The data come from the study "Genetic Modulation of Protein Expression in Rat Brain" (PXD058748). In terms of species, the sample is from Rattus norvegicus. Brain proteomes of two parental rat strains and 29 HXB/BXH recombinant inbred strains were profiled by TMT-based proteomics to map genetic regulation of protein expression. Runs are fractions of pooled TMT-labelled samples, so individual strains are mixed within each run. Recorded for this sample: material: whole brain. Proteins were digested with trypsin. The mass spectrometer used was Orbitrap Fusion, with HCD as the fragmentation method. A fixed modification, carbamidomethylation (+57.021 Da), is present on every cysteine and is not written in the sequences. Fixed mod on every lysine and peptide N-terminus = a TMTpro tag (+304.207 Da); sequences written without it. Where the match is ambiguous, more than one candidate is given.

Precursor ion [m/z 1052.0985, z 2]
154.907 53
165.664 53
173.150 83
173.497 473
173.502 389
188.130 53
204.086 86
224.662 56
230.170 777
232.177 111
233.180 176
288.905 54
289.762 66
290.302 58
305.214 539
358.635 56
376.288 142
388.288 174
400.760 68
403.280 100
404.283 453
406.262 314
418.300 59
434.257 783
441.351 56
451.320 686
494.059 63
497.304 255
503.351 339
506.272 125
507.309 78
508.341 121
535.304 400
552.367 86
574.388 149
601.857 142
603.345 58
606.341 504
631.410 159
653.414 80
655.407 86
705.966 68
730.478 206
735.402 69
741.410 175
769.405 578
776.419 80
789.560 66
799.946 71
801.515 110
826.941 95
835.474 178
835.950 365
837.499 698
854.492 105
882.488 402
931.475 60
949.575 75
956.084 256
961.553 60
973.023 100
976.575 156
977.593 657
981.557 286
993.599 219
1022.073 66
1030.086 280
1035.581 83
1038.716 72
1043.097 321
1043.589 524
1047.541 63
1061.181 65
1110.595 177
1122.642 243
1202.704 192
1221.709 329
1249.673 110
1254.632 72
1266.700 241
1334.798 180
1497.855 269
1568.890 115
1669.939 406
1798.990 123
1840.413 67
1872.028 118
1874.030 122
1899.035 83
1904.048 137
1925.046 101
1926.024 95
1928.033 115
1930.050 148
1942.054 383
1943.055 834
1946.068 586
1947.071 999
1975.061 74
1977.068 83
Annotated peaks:
434.257	b1
837.499	y5
451.320	y1
769.405	b4
305.214	intact tag
1043.589	precursor-NH3^2+
606.341	b3
1669.939	y12
882.488	b5
535.304	b2
1221.709	y8
1043.097	precursor-H2O^2+
406.262	a1
981.557	b6
1497.855	y10
497.304	y6^2+
1122.642	y7
1266.700	b8
993.599	y6
1334.798	y9
835.474	y12^2+
1110.595	b7
741.410	a4
976.575	y6-NH3
1568.890	y11
1249.673	b8-NH3
854.492	a5
826.941	b12^2+
552.367	y2
653.414	y3
776.419	b11^2+
507.309	a2
Peptide matches:
1. ETAYIVERPSTTK, firm, 99%
Formula: C81[13C]14H157N19[15N]4O29
Calculated mass: 2102.1869 Da
Intensity explained: 45%
Cleavages seen: 11 of 12
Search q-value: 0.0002
Order not shown by the fragments: P9-S10